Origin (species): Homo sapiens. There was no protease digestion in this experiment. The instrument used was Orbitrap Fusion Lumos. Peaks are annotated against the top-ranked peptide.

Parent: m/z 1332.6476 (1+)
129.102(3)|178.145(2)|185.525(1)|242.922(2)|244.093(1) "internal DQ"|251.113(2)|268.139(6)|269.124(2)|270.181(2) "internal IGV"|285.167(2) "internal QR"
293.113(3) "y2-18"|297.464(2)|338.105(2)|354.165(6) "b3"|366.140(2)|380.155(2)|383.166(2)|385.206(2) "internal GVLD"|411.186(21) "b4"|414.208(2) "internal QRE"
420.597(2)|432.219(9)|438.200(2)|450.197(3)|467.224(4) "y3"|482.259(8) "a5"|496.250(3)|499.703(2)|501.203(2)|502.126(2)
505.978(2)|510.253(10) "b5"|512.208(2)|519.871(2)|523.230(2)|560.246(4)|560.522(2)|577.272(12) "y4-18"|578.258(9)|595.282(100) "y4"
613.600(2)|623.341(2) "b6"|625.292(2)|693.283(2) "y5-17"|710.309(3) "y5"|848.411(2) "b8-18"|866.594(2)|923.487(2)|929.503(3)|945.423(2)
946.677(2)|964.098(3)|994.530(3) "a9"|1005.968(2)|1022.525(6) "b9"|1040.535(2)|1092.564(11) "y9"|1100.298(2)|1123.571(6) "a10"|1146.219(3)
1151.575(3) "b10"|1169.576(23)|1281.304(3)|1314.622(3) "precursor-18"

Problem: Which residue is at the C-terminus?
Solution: Tyrosine [Y].

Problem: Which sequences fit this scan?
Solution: [Gln->pyro-Glu]-QEIGVLDQREY
Estimated confidence: 99%
Runners-up: none